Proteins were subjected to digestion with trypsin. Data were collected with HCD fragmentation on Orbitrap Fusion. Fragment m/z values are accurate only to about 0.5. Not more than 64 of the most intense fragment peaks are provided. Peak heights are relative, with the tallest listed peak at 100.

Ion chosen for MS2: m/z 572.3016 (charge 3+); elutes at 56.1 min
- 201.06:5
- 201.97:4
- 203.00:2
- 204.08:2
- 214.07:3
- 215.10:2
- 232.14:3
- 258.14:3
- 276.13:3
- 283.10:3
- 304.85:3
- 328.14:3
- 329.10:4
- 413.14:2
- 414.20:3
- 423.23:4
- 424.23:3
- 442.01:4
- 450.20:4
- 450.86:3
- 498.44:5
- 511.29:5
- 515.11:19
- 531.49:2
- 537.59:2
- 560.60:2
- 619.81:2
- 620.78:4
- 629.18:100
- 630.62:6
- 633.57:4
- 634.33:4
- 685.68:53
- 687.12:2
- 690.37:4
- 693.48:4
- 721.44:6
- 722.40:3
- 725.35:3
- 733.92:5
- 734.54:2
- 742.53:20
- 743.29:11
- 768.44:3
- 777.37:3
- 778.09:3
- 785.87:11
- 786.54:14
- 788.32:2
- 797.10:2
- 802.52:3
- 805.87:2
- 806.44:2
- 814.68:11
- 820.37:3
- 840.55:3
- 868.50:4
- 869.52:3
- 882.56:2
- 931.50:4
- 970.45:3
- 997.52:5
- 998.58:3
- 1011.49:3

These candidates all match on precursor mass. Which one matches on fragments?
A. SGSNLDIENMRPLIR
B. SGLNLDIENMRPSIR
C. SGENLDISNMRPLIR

SGSNLDIENMRPLIR, option A. Count of matched b and y ions: 12 for A, 3 for B and 7 for C.

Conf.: 99%
Ion assignments: 498.44 is y(4), 515.11 is y(8)^2+, 629.18 is y(10)^2+, 685.68 is y(11)^2+, 742.53 is y(12)^2+, 785.87 is y(13)^2+, 814.68 is y(14)^2+, 232.14 is b(3), 214.07 is b(3)-H2O, 204.08 is a(3)